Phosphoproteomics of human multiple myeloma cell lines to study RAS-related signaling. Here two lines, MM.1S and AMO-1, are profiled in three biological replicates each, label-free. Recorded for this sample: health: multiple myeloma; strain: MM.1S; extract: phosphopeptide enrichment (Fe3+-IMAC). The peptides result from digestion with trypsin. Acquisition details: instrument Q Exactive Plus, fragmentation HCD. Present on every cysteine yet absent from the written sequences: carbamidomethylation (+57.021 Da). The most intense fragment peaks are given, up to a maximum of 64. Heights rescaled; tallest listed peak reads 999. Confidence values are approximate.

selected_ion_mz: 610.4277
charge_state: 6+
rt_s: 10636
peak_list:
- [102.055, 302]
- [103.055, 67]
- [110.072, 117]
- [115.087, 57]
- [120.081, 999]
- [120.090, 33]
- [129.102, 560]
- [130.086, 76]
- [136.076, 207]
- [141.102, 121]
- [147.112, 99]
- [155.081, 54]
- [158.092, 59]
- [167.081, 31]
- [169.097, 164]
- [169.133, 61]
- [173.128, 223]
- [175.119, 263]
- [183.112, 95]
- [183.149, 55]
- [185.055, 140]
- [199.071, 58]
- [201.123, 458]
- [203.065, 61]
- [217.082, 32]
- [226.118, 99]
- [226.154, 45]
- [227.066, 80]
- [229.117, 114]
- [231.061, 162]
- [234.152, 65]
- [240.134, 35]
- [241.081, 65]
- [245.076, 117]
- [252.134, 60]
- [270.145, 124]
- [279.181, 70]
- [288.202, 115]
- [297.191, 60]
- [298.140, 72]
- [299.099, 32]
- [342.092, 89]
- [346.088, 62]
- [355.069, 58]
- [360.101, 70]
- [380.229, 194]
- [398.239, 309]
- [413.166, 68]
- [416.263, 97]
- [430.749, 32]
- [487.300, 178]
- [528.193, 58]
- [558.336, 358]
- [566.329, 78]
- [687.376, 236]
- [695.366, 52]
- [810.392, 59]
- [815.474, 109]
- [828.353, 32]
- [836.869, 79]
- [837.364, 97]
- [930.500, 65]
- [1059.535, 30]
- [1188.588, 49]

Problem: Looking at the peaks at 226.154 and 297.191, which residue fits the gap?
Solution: The peaks are 71.037 apart, matching alanine (A) with residue mass 71.037.

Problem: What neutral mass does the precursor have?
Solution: 3656.523 Da, found by subtracting 1.00728 from the m/z and multiplying the difference by 6.

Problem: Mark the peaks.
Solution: immonium F 120.08 | internal DI-CO 201.12 | y5 558.34 | b4 398.24 | immonium E 102.06 | y1 175.12 | y6 687.38 | b4-H2O 380.23 | y4 487.30 | internal PA 169.10 | internal DD 231.06 | internal PAT 270.15 | internal PA-CO 141.10 | internal ED 245.08 | y2 288.20 | internal DI 229.12 | y7 815.47 | y15-H3PO4 2+ isotope 837.36 | y3 416.26 | internal EDD-H2O 342.09 | internal ED-H2O 227.07 | y15-H3PO4 2+ 836.87 | b6 566.33 | internal PAE 298.14 | internal EDD 360.10 | b3-H2O 279.18 | internal PAED 413.17 | y8 930.50 | internal DDD 346.09 | internal DD-CO 203.07 | b3 297.19 | internal PAT-H2O 252.13 | y1-NH3 158.09 | b8 810.39 | internal PAEDD 528.19 | b7 695.37 | y10 1188.59 | b2 226.15 | internal ED-CO 217.08 | y9 1059.54

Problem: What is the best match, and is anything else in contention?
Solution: KPATPAEDDEDDDIDLFGS[+79.9663]DNEEEDKEAAQLR (0.99)

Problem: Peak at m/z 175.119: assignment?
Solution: The peak at m/z 175.119 belongs to y1, i.e. the last residue (R), charge 1+.

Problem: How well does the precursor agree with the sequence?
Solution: The computed m/z is 610.4267; the error is therefore +1.7 ppm.

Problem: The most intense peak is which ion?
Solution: m/z 120.081 is due to immonium F, that is, the immonium ion of phenylalanine.